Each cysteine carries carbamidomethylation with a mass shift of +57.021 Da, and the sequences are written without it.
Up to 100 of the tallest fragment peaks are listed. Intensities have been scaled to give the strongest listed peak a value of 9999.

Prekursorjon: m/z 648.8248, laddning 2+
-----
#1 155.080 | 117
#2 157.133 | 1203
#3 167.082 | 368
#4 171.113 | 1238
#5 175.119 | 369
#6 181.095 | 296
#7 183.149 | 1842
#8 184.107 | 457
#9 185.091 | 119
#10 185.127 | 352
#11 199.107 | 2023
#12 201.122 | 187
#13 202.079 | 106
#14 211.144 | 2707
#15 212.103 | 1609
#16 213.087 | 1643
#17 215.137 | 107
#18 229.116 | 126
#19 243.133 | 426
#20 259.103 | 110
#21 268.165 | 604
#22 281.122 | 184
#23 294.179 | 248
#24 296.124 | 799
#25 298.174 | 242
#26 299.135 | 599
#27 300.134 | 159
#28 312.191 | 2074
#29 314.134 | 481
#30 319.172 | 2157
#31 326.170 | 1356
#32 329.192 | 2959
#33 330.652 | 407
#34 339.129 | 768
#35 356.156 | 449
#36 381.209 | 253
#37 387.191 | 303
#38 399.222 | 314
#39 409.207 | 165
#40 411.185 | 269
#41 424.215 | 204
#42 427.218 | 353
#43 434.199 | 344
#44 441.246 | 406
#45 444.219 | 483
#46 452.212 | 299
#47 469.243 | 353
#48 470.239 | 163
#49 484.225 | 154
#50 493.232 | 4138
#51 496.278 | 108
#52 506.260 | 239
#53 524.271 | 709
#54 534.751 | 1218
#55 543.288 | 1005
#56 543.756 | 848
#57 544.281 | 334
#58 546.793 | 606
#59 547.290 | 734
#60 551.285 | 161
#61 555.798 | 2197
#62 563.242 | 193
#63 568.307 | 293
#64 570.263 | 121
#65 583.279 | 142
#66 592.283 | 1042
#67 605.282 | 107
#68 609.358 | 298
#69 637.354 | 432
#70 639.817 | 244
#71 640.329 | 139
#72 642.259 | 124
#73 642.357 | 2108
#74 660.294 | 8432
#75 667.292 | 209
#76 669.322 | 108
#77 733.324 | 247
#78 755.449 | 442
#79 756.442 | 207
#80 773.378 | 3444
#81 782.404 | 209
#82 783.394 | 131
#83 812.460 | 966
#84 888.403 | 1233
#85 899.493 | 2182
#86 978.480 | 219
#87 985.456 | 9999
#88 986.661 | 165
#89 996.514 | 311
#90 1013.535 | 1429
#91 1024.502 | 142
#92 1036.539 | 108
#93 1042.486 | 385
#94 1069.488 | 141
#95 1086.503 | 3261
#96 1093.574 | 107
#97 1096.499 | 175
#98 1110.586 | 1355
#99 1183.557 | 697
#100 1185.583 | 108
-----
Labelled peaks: 171.113 = internal PT-CO, 175.119 = y(1), 181.095 = internal PT-H2O, 183.149 = a(2), 185.091 = internal PD-CO, 199.107 = internal PT, 201.122 = internal DI-CO, 211.144 = b(2), 213.087 = internal PD, 229.116 = internal DI, 294.179 = b(3)-H2O, 296.124 = internal TPD-H2O, 312.191 = b(3), 314.134 = internal TPD, 319.172 = y(3), 326.170 = internal PDI, 330.652 = y(6)²⁺, 387.191 = y(7)²⁺, 411.185 = internal PTPD, 427.218 = internal TPDI, 434.199 = y(4), 484.225 = y(9)-H2O²⁺, 493.232 = y(9)²⁺, 496.278 = a(5), 506.260 = b(5)-H2O, 524.271 = b(5), 534.751 = y(10)-H2O²⁺, 543.756 = y(10)²⁺, 563.242 = y(5), 583.279 = y(11)-H2O²⁺, 592.283 = y(11)²⁺, 609.358 = a(6), 637.354 = b(6), 639.817 = precursor-H2O²⁺, 660.294 = y(6), 667.292 = internal PDIPED, 773.378 = y(7), 888.403 = y(8), 978.480 = b(9), 985.456 = y(9), 1069.488 = y(10)-NH3, 1086.503 = y(10), 1183.557 = y(11)
Interpretation: LPTPDIPEDSGR
Conf.: very high, 99%
Alternative assignments: nothing close
PTMs: none
Formula: C55H89N15O21
Theoretical neutral mass: 1295.6357 Da
Cleavages seen: 10 of 11
Species: Aquifex aeolicus
Neutral mass: 1295.635 Da

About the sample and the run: Material from Aquifex aeolicus was analysed. The sample: strain: VF5; material: cells; medium: SME mineral medium with thiosulfate under H2/CO2; time: late exponential phase; extract: total protein extract (5% SDS), S-Trap digestion. Protease: trypsin. Instrument and fragmentation method: Q Exactive, HCD.